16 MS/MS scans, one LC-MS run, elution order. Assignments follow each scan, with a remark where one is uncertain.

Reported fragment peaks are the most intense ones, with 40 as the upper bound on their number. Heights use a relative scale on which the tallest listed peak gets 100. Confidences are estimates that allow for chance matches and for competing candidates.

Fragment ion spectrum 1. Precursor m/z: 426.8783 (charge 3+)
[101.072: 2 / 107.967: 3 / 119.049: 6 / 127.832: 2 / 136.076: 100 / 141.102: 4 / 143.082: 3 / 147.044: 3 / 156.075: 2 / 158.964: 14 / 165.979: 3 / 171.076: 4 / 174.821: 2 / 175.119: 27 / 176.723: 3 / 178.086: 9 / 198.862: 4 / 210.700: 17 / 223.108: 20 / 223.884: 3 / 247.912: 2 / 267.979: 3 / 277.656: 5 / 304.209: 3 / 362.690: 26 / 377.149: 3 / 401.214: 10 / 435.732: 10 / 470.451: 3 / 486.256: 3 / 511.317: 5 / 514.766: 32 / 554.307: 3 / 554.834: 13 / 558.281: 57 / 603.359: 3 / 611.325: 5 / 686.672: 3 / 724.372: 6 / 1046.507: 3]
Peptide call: YSGTGQQRPER
Estimated probability: 99%
Other possibilities: -
Residues whose order the peaks leave open: G5-R8, P9-E10
Peak assignments:
m/z 175.119: y1+
m/z 401.214: y3+
m/z 435.732: y7++
m/z 486.256: y8++
m/z 514.766: y9++
m/z 558.281: y10++
m/z 223.108: a2+
m/z 101.072: imm(Q)
m/z 136.076: imm(Y)

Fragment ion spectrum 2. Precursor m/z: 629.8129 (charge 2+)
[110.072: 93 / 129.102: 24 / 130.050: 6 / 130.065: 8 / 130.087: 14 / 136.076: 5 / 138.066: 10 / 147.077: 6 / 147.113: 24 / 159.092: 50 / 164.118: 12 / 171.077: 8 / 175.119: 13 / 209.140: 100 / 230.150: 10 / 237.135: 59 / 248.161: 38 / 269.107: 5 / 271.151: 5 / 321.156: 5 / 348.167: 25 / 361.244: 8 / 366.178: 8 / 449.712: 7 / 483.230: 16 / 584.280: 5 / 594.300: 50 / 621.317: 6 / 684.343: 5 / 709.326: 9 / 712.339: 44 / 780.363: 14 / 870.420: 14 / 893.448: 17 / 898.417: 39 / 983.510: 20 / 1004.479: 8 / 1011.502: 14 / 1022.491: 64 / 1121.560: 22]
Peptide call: HVELADAGQYR
Estimated probability: 99%
Other possibilities: -
Residues whose order the peaks leave open: A7-Y10
Peak assignments:
m/z 175.119: y1+
m/z 594.300: y5+
m/z 709.326: y6+
m/z 780.363: y7+
m/z 893.448: y8+
m/z 1022.491: y9+
m/z 1121.560: y10+
m/z 237.135: b2+
m/z 366.178: b3+
m/z 321.156: y2-NH3+
m/z 1004.479: y9-H2O+
m/z 348.167: b3-H2O+
m/z 209.140: a2+
m/z 110.072: imm(H)
m/z 136.076: imm(Y)

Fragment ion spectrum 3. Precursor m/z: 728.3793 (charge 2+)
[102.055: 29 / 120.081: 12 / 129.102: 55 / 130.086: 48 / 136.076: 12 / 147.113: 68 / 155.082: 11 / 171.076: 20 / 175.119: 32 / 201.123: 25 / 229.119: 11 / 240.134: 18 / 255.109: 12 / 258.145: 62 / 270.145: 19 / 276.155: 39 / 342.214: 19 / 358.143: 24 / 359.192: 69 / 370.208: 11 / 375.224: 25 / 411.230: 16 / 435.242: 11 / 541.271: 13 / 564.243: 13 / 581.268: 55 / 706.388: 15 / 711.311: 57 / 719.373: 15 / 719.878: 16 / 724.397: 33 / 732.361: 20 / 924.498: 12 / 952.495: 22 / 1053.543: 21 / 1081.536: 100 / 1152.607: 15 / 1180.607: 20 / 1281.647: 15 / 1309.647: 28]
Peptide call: EVERPLPMEVEK
Estimated probability: 99%
Other possibilities: -
Residues whose order the peaks leave open: E1-V2, E3-L6
Peak assignments:
m/z 147.113: y1+
m/z 276.155: y2+
m/z 375.224: y3+
m/z 732.361: y6+
m/z 229.119: b2+
m/z 724.397: b6+
m/z 411.230: b7++
m/z 952.495: b8+
m/z 1081.536: b9+
m/z 541.271: b9++
m/z 1180.607: b10+
m/z 1309.647: b11+
m/z 129.102: y1-H2O+
m/z 130.086: y1-NH3+
m/z 258.145: y2-H2O+
m/z 706.388: b6-H2O+
m/z 102.055: a1+
m/z 201.123: a2+
m/z 924.498: a8+
m/z 1053.543: a9+
m/z 1152.607: a10+
m/z 1281.647: a11+
m/z 719.373: precursor-H2O++
m/z 358.143: int(PME)
m/z 719.878: precursor-H2O++ 13C

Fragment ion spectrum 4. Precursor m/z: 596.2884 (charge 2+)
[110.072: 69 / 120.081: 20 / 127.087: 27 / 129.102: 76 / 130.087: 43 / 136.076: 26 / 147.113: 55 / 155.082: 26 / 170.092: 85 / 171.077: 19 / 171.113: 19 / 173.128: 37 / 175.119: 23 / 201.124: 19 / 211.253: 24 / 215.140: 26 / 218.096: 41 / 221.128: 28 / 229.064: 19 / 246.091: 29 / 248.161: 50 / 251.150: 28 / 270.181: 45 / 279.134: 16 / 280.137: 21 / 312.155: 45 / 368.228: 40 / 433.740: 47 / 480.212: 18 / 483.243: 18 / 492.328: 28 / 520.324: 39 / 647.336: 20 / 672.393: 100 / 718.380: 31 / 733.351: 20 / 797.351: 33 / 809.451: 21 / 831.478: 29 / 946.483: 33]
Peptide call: NMDLANSDALK
Estimated probability: 80%
Other possibilities: -
Peak assignments:
m/z 147.113: y1+
m/z 647.336: y6+
m/z 718.380: y7+
m/z 946.483: y9+
m/z 246.091: b2+
m/z 129.102: y1-H2O+
m/z 130.087: y1-NH3+
m/z 229.064: b2-NH3+
m/z 218.096: a2+

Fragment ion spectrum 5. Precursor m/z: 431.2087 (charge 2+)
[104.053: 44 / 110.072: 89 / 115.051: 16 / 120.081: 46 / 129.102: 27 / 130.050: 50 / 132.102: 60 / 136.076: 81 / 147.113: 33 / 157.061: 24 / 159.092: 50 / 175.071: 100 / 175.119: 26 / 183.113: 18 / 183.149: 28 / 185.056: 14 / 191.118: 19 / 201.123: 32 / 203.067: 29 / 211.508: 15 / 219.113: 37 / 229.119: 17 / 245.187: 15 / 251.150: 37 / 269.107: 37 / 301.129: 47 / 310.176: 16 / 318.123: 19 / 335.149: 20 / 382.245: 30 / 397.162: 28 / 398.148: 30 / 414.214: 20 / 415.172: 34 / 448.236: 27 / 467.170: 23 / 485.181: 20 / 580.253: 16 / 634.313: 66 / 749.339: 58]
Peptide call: DSNYHLL
Estimated probability: 35%
Other possibilities: -
Peak assignments:
m/z 132.102: y1+
m/z 245.187: y2+
m/z 382.245: y3+
m/z 203.067: b2+
m/z 185.056: b2-H2O+
m/z 175.071: a2+
m/z 414.214: int(YHL)
m/z 415.172: int(NYH)
m/z 110.072: imm(H)
m/z 136.076: imm(Y)

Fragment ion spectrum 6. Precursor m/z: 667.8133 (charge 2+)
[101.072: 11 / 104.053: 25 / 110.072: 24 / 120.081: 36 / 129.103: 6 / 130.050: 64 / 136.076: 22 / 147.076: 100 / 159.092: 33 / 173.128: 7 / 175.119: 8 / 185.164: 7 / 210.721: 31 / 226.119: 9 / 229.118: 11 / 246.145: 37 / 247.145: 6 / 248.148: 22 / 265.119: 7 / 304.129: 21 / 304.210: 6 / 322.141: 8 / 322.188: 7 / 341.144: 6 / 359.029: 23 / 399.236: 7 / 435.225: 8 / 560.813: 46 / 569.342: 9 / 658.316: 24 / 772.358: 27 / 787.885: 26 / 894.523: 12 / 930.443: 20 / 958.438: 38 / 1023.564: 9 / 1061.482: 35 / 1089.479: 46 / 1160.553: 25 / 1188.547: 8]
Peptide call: RLEGSDGGWMVQ
Estimated probability: 99%
Other possibilities: -
Residues whose order the peaks leave open: R1-E3, G4-D6
Peak assignments:
m/z 147.076: y1+
m/z 246.145: y2+
m/z 399.236: b3+
m/z 658.316: b6+
m/z 772.358: b8+
m/z 958.438: b9+
m/z 1089.479: b10+
m/z 1188.547: b11+
m/z 130.050: y1-NH3+
m/z 229.118: y2-NH3+
m/z 930.443: a9+
m/z 1061.482: a10+
m/z 1160.553: a11+
m/z 101.072: imm(Q)
m/z 104.053: imm(M)
m/z 159.092: imm(W)

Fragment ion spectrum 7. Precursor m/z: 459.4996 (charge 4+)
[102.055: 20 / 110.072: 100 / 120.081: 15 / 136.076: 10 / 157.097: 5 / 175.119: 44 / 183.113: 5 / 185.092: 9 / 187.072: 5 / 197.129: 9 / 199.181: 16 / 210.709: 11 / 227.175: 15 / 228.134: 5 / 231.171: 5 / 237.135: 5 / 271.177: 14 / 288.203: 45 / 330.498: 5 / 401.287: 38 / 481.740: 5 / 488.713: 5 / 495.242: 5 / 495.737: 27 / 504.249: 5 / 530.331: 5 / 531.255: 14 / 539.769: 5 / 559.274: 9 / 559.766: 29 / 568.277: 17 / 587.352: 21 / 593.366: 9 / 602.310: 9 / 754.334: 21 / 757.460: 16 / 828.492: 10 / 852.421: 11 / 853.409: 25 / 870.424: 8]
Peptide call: QLRDEEVHAGLGELLR
Estimated probability: 99%
Other possibilities: -
Residues whose order the peaks leave open: Q1-V7
Peak assignments:
m/z 175.119: y1+
m/z 288.203: y2+
m/z 401.287: y3+
m/z 530.331: y4+
m/z 587.352: y5+
m/z 757.460: y7+
m/z 828.492: y8+
m/z 870.424: b7+
m/z 504.249: b8++
m/z 539.769: b9++
m/z 568.277: b10++
m/z 271.177: y2-NH3+
m/z 754.334: b6-NH3+
m/z 852.421: b7-H2O+
m/z 853.409: b7-NH3+
m/z 495.242: b8-H2O++
m/z 495.737: b8-NH3++
m/z 531.255: b9-NH3++
m/z 559.274: b10-H2O++
m/z 559.766: b10-NH3++
m/z 187.072: int(GE)
m/z 199.181: int(LL-CO)
m/z 227.175: int(LL)
m/z 228.134: int(GLG)
m/z 237.135: int(VH)
m/z 102.055: imm(E)
m/z 110.072: imm(H)

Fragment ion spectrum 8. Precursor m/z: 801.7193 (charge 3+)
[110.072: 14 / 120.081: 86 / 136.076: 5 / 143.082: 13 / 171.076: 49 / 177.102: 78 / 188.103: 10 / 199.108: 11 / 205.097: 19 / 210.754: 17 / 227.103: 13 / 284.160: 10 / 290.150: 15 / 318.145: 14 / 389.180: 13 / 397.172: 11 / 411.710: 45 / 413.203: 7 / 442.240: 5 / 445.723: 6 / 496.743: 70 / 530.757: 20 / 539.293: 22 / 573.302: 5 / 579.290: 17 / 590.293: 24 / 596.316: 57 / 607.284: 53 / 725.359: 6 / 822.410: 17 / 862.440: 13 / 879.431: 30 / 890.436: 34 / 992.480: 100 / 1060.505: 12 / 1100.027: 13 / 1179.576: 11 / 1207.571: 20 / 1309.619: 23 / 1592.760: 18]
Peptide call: GFP[Oxidation]GLEGHP[Oxidation]GLP[Oxidation]GFP[Oxidation]GPEGPP[Oxidation]GPR
Estimated probability: 65%
Other possibilities: -
Peak assignments:
m/z 442.240: y4+
m/z 539.293: y5+
m/z 596.316: y6+
m/z 725.359: y7+
m/z 822.410: y8+
m/z 411.710: y8++
m/z 879.431: y9+
m/z 992.480: y10+
m/z 496.743: y10++
m/z 1309.619: y13+
m/z 1592.760: y16+
m/z 1100.027: y22++
m/z 205.097: b2+
m/z 318.145: b3+
m/z 1207.571: b12+
m/z 579.290: y6-NH3+
m/z 177.102: a2+
m/z 290.150: a3+
m/z 1179.576: a12+
m/z 143.082: int(P[Oxidation]G-CO)
m/z 171.076: int(P[Oxidation]G)
m/z 199.108: int(PE-CO)
m/z 227.103: int(PE)
m/z 284.160: int(P[Oxidation]GL)
m/z 397.172: int(P[Oxidation]GPE)
m/z 413.203: int(P[Oxidation]GLE)
m/z 607.284: int(P[Oxidation]GLEGH)
m/z 110.072: imm(H)
m/z 120.081: imm(F)

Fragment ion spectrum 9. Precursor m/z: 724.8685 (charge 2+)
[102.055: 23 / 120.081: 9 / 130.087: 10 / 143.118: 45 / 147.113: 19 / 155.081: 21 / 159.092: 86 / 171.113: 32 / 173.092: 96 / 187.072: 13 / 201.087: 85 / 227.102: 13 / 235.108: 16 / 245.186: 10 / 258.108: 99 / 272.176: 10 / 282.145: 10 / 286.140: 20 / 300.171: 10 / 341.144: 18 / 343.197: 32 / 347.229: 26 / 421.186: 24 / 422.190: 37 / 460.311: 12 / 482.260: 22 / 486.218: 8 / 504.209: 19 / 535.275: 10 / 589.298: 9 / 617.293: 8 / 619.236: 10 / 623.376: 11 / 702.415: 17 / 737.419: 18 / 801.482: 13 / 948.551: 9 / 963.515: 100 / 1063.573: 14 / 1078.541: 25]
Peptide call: AEGLDPENYLSIK
Estimated probability: 99%
Other possibilities: -
Residues whose order the peaks leave open: A1-E2, P6-E7, S11-I12
Peak assignments:
m/z 147.113: y1+
m/z 347.229: y3+
m/z 460.311: y4+
m/z 623.376: y5+
m/z 737.419: y6+
m/z 963.515: y8+
m/z 482.260: y8++
m/z 1078.541: y9+
m/z 201.087: b2+
m/z 258.108: b3+
m/z 486.218: b5+
m/z 130.087: y1-NH3+
m/z 173.092: a2+
m/z 143.118: int(GL-CO)
m/z 171.113: int(GL)
m/z 187.072: int(EG)
m/z 227.102: int(PE)
m/z 286.140: int(GLD)
m/z 341.144: int(PEN)
m/z 504.209: int(PENY)
m/z 617.293: int(PENYL)
m/z 102.055: imm(E)

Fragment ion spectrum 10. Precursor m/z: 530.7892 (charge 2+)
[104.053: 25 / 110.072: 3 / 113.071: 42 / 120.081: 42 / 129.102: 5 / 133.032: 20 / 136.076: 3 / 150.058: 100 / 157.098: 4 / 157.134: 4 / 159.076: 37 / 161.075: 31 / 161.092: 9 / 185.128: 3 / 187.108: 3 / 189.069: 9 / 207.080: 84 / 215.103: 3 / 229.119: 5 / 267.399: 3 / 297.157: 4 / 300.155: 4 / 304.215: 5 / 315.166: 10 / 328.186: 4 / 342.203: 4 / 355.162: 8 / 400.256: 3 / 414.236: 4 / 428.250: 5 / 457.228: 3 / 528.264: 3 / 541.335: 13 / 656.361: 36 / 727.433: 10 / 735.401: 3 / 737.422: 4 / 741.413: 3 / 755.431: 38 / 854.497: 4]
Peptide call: KADILDVVGM
Estimated probability: 99%
Other possibilities: -
Residues whose order the peaks leave open: K1-D3
Peak assignments:
m/z 150.058: y1+
m/z 207.080: y2+
m/z 315.166: b3+
m/z 428.250: b4+
m/z 541.335: b5+
m/z 656.361: b6+
m/z 755.431: b7+
m/z 854.497: b8+
m/z 189.069: y2-H2O+
m/z 297.157: b3-H2O+
m/z 737.422: b7-H2O+
m/z 400.256: a4+
m/z 727.433: a7+
m/z 129.102: int(VG-CO)
m/z 157.098: int(VG)
m/z 187.108: int(DV-CO)
m/z 215.103: int(DV)
m/z 229.119: int(DI)
m/z 300.155: int(ADI)
m/z 328.186: int(LDV)
m/z 342.203: int(DIL)
m/z 457.228: int(DILD)
m/z 104.053: imm(M)

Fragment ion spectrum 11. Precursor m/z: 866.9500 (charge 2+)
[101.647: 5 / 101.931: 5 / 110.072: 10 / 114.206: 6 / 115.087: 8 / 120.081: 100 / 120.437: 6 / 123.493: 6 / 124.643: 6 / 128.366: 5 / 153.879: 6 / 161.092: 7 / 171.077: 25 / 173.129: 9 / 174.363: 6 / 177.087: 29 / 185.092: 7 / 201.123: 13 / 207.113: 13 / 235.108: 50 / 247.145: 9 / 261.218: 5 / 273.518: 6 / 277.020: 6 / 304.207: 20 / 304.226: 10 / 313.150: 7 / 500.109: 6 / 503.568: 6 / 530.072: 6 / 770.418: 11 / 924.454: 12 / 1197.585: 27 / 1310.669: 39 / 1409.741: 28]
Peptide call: VTSVVFHPSQDLVFSA
Estimated probability: 90%
Other possibilities: -
Residues whose order the peaks leave open: V1-T2, S3-H7, P8-D11, S15-A16
Peak assignments:
m/z 177.087: y2+
m/z 201.123: b2+
m/z 770.418: b7+
m/z 1197.585: b11+
m/z 1310.669: b12+
m/z 1409.741: b13+
m/z 173.129: a2+
m/z 185.092: int(PS)
m/z 207.113: int(FS-CO)
m/z 235.108: int(FS)
m/z 247.145: int(VF)
m/z 313.150: int(PSQ)
m/z 110.072: imm(H)
m/z 120.081: imm(F)

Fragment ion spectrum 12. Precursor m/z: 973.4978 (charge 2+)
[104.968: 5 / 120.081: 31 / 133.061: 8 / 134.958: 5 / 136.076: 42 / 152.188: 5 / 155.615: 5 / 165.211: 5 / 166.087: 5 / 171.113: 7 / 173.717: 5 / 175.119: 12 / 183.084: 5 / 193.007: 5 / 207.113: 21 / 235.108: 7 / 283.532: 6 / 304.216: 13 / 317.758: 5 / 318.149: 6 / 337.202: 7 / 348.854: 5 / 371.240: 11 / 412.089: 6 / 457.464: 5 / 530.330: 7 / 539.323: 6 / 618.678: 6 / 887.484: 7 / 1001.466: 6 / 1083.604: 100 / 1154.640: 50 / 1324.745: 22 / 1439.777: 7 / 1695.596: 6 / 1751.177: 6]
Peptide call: AYNGTDGLAPVEVEELLR
Estimated probability: 90%
Other possibilities: -
Residues whose order the peaks leave open: A1-Y2, N3-T5, G7-L8, P10-V11, E12-E14, E15-L17
Peak assignments:
m/z 175.119: y1+
m/z 530.330: y4+
m/z 887.484: y7+
m/z 1083.604: y9+
m/z 1154.640: y10+
m/z 1324.745: y12+
m/z 1439.777: y13+
m/z 235.108: b2+
m/z 207.113: a2+
m/z 171.113: int(GL)
m/z 136.076: imm(Y)

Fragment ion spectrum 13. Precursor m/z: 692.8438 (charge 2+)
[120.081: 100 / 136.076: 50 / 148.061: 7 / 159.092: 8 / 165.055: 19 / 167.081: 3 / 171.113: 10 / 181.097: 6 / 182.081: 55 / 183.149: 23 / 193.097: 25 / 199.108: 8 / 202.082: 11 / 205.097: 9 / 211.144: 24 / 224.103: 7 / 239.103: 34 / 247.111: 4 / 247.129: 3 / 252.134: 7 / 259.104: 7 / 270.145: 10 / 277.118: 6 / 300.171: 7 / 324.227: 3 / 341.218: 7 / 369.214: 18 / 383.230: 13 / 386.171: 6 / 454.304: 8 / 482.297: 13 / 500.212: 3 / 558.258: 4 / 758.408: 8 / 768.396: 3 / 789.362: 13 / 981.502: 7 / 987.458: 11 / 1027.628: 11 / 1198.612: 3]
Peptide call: LPTAVFEGPSFGY
Estimated probability: 99%
Other possibilities: -
Residues whose order the peaks leave open: L1-P2, T3-A4, F6-E7, G8-S10
Peak assignments:
m/z 182.081: y1+
m/z 239.103: y2+
m/z 386.171: y3+
m/z 211.144: b2+
m/z 383.230: b4+
m/z 482.297: b5+
m/z 758.408: b7+
m/z 981.502: b10-H2O+
m/z 183.149: a2+
m/z 454.304: a5+
m/z 171.113: int(AV)
m/z 181.097: int(PT-H2O)
m/z 199.108: int(PT)
m/z 205.097: int(FG)
m/z 252.134: int(PTA-H2O)
m/z 270.145: int(PTA)
m/z 277.118: int(FE)
m/z 369.214: int(PTAV)
m/z 120.081: imm(F)
m/z 136.076: imm(Y)

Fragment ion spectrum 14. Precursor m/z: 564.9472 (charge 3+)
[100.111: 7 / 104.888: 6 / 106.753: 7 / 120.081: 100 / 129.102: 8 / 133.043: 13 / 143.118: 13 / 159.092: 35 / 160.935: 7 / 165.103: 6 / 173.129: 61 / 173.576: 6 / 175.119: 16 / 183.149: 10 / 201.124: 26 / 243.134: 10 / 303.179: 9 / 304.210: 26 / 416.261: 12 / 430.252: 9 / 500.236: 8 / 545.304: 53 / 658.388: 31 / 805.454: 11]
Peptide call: TVDSPIC[Carbamidomethyl]DFLELQR
Estimated probability: 99%
Other possibilities: -
Residues whose order the peaks leave open: T1-V2, D3-P5, I6-D8
Peak assignments:
m/z 175.119: y1+
m/z 303.179: y2+
m/z 416.261: y3+
m/z 545.304: y4+
m/z 658.388: y5+
m/z 805.454: y6+
m/z 201.124: b2+
m/z 500.236: b5+
m/z 173.129: a2+
m/z 243.134: int(LE)
m/z 120.081: imm(F)
m/z 133.043: imm(C(cam))

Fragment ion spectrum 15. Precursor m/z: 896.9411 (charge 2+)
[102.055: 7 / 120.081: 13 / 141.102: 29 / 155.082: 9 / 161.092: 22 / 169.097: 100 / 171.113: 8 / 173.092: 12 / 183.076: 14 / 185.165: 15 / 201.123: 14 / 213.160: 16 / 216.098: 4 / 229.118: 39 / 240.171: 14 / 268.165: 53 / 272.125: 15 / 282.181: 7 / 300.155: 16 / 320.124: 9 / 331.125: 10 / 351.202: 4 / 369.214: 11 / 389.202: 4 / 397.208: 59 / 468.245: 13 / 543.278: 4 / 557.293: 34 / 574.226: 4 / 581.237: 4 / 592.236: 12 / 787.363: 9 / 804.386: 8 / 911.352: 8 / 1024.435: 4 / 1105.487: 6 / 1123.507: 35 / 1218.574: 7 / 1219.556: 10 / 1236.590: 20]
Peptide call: LVSQDNFGFDLPAVEAA
Estimated probability: 90%
Other possibilities: -
Residues whose order the peaks leave open: L1-V2, S3-D5, N6-F7, G8-D10, P12-A13, V14-E15
Peak assignments:
m/z 161.092: y2+
m/z 389.202: y4+
m/z 557.293: y6+
m/z 213.160: b2+
m/z 543.278: b5+
m/z 804.386: b7+
m/z 1123.507: b10+
m/z 1236.590: b11+
m/z 272.125: y3-H2O+
m/z 282.181: b3-H2O+
m/z 787.363: b7-NH3+
m/z 1105.487: b10-H2O+
m/z 1218.574: b11-H2O+
m/z 1219.556: b11-NH3+
m/z 185.165: a2+
m/z 268.165: int(PAV)
m/z 300.155: int(AVE)
m/z 320.124: int(GFD)
m/z 331.125: int(SQD)
m/z 397.208: int(DLPA)
m/z 468.245: int(PAVEA)
m/z 102.055: imm(E)
m/z 120.081: imm(F)

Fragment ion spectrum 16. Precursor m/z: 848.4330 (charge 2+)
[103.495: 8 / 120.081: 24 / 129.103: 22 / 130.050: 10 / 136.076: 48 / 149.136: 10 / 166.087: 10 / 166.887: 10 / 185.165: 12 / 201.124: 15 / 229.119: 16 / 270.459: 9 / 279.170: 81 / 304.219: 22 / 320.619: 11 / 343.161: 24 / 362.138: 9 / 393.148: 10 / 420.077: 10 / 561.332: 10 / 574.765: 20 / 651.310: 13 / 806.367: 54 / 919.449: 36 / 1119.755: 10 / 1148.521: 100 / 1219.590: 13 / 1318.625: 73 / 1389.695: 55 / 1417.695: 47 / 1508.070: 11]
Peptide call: EREEYVLNDIGVIF
Estimated probability: 90%
Other possibilities: -
Residues whose order the peaks leave open: E1-V6, N8-D9, I10-G11
Peak assignments:
m/z 166.087: y1+
m/z 279.170: y2+
m/z 806.367: b6+
m/z 919.449: b7+
m/z 1148.521: b9+
m/z 574.765: b9++
m/z 1318.625: b11+
m/z 1417.695: b12+
m/z 651.310: b11-NH3++
m/z 1389.695: a12+
m/z 201.124: int(DI-CO)
m/z 229.119: int(DI)
m/z 343.161: int(LND)
m/z 120.081: imm(F)
m/z 136.076: imm(Y)

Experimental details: This sample is of Homo sapiens origin. Label-free quantitative proteomics of microvessels isolated from human brain samples to measure drug-metabolizing enzymes, transporters and other proteins for use in physiologically based pharmacokinetic models. The samples are individual donor brains. The sample: material: brain microvessels; extract: tryptic peptides (FASP). Enzyme: trypsin. Instrument: Q Exactive HF (fragmentation by HCD).